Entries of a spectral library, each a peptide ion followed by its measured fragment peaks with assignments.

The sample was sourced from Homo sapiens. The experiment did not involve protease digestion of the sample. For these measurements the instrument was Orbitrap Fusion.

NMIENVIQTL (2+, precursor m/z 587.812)
84.04 4 imm. E-H2O
86.10 59 imm. L/I
88.59 3
91.19 3
92.61 3
94.84 3
94.86 3
94.87 4
95.18 3
96.92 3
98.43 5
101.07 10 imm. Q
106.82 4
110.07 5
110.39 4
112.94 4
115.56 4
120.08 29
132.10 28 y1
133.09 9
136.08 7
143.12 7
159.79 7
169.10 7
173.48 44
185.68 6
189.05 7
218.10 16 a2
226.18 7
229.06 7 b2-NH3
233.15 64 y2
233.16 10
242.15 7 internal IQ
246.09 35 b2
261.07 8
261.16 8
298.78 9
339.18 19
341.44 9
343.20 32 y3-H2O
357.18 12 internal IEN
359.17 22 b3
361.21 24 y3
456.25 9 internal IENV
508.32 10
522.76 2
559.83 11
579.30 8
602.26 12 b5
641.36 11
684.30 19 b6-NH3
701.33 70 b6
814.41 21 b7
925.44 15 b8-NH3
942.47 78 b8
999.15 15
1043.52 52 b9
1156.61 100
1174.58 42
1174.68 43
Probability: 0.99

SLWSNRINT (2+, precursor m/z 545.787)
84.04 1
84.08 2
86.10 13 imm. L/I
87.06 3 imm. N
110.07 1
112.09 1 imm. R-NH3
120.07 2 y1
120.08 2
128.11 1
132.08 2
132.10 1
136.08 2
159.09 28 imm. W
170.06 3
173.13 34 a2
173.48 3
201.12 9 b2
202.11 1
216.10 2 y2-H2O
217.08 2 y2-NH3
234.11 6 y2
254.12 1
257.20 2
259.12 3
274.12 1 internal WS
341.16 3
358.18 2 internal SNR
387.20 4 b3
401.22 1
428.21 1
474.24 1 b4
477.75 1 b8-NH3++
503.29 2 y4
527.24 2
537.28 1 precursor-NH3++
537.77 2
585.31 2
586.30 1
602.34 1
603.32 2
617.34 9 y5
629.35 1
640.32 2
642.37 2
657.35 1
687.34 2 y6-NH3
704.37 44 y6
730.40 1
744.38 7 b6
754.36 1
759.38 1
771.39 5
772.38 3
773.44 1
789.40 2
801.43 2
828.45 5
840.44 1 b7-NH3
844.48 2
850.48 2
856.40 3
857.46 15 b7
872.47 6
873.42 9 y7-NH3
890.45 100 y7
971.51 15 b8
985.56 4
1055.53 2
1072.56 24
1090.57 96 precursor
Probability: 0.99

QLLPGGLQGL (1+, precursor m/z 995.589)
143.12 2
155.08 7 internal PG
168.08 1
169.13 1
171.11 1 y2-H2O
173.48 3
184.11 1
196.14 4
197.13 5
212.10 26 internal PGG
214.16 8 a2
224.14 3
225.12 2
228.13 2 internal GGL
242.15 7 b2
254.15 2
292.20 2
295.14 2
297.19 19
299.17 8 y3-H2O
300.16 2
317.18 4 y3
323.14 4
325.19 15 internal LPGG
337.22 2
338.21 2
342.21 6
355.23 6 b3
356.19 1 internal GGLQ
380.16 3
408.23 3
410.28 2
425.25 2
430.27 1 y4
435.24 2
436.22 3
438.27 1
453.25 19 internal PGGLQ
455.30 1
465.24 1
482.27 1
493.24 1
510.27 3 internal PGGLQG
521.31 1
528.28 2
538.34 2 a6
549.30 3 b6-NH3
566.33 5 b6
595.36 2
623.35 4
624.34 5 y7-NH3
641.36 100 y7
661.41 1 b7-H2O
662.39 2 b7-NH3
679.41 3 b7
694.39 1
754.45 12 y8
789.46 2 b8-H2O
790.45 1 b8-NH3
803.47 4
807.47 4 b8
847.47 1 b9-NH3
864.49 2 b9
960.55 2
977.58 19 precursor-H2O
978.56 5 precursor-NH3
Probability: 0.99

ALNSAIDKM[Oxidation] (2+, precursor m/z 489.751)
84.04 1
84.08 2 imm. K-NH3
86.10 19 imm. L/I
87.06 3 imm. N
118.09 2
129.10 10
157.06 1
157.13 23 a2
159.08 1 internal SA
166.05 3 y1
173.49 4
183.11 2
185.13 9 b2
202.08 4 internal NS
226.12 4
228.13 1 internal LN
229.12 1 internal ID
244.13 5 internal DK
255.11 1 internal NSA-H2O
256.09 2
273.12 4 internal NSA
282.15 1 b3-NH3
294.15 6 y2
299.17 2 b3
325.19 1
341.18 1
344.16 1
345.18 2 y3-CH4SO
379.19 1
386.20 3 b4
388.68 1 y7-H2O++
397.69 5 y7++
409.18 10 y3
422.67 1
454.23 1 y8++
457.24 3 b5
463.05 1
481.74 2
493.75 1
522.26 16 y4
529.30 2 y5-CH4SO
593.30 8 y5
616.33 2 y6-CH4SO
680.33 13 y6
730.37 3 y7-CH4SO
777.34 2 y7-NH3
794.37 30 y7
813.45 3 b8
862.34 3
960.48 11
978.49 100 precursor
Probability: 0.99

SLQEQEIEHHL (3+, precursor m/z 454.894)
101.07 5 imm. Q
102.05 2 imm. E
110.07 15 imm. H
120.08 1
129.07 2
129.10 2
156.08 1
173.13 46 a2
173.48 4
195.08 2
201.12 11 b2
212.10 1
213.09 2
221.10 1
223.16 1
230.11 2 internal QE-CO
239.09 10
240.10 3 internal QE-H2O
241.08 4
247.13 1 internal HH-CO
249.10 1 internal EH-H2O
251.15 4 y2-H2O
255.21 2
258.11 4 internal QE
267.11 1 internal EH
269.16 11 y2
275.13 4 internal HH
329.18 1 b3
368.16 2
369.14 5
380.19 1 y6-H2O++
386.16 2 internal EHH-H2O
388.19 1 y9+++
404.17 1 internal EHH
406.22 4 y3
444.22 1 y7-H2O++
444.71 3 y7-NH3++
458.23 2 b4
497.20 2
498.18 2
517.25 2 y4-H2O
535.26 6 y4
564.26 1
564.76 2
572.77 12 y9-H2O++
581.31 2
638.32 1 y10++
648.35 4 y5
711.33 1
739.33 2
759.38 1 y6-H2O
777.39 4 y6
876.39 2
888.42 2 y7-NH3
905.45 2 y7
907.45 2
907.95 8
1016.48 7 y8-H2O
1034.49 15 y8
1070.22 1
1145.53 47 y9-NH3
1162.55 100 y9
1275.64 4 y10
1345.65 10
1362.66 90 precursor
1363.82 9
Probability: 0.99